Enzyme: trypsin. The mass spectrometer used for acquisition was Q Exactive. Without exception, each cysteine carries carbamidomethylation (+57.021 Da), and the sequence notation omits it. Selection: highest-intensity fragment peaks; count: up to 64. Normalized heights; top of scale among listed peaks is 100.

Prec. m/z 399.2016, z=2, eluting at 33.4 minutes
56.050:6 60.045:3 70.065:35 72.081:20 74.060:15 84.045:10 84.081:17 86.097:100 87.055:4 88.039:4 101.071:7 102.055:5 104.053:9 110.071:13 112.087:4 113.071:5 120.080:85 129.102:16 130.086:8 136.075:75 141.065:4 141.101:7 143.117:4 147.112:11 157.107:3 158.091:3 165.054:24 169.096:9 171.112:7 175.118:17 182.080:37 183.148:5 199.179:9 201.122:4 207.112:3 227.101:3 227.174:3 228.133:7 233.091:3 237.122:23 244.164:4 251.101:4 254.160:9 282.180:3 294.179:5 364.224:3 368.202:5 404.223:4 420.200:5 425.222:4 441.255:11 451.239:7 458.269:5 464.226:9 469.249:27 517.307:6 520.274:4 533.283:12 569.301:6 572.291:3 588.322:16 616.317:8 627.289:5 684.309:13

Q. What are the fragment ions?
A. 60.045 (imm. S), 86.097 (imm. L/I), 104.053 (imm. M), 112.087 (imm. R-NH3), 136.075 (imm. Y), 143.117 (a(2)), 157.107 (y(1)-H2O), 158.091 (y(1)-NH3), 171.112 (b(2)), 175.118 (y(1)), 464.226 (y(4)), 627.289 (y(5)), 684.309 (y(6))

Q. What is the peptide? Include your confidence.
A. LGYSMAR
Match confidence: 0.98

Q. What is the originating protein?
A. LIM domain containing preferred translocation partner in lipoma (LPP, A0A671UR65), residues 717 to 723.

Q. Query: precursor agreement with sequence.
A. The deviation from the calculated m/z of 399.2024 is -1.9 ppm.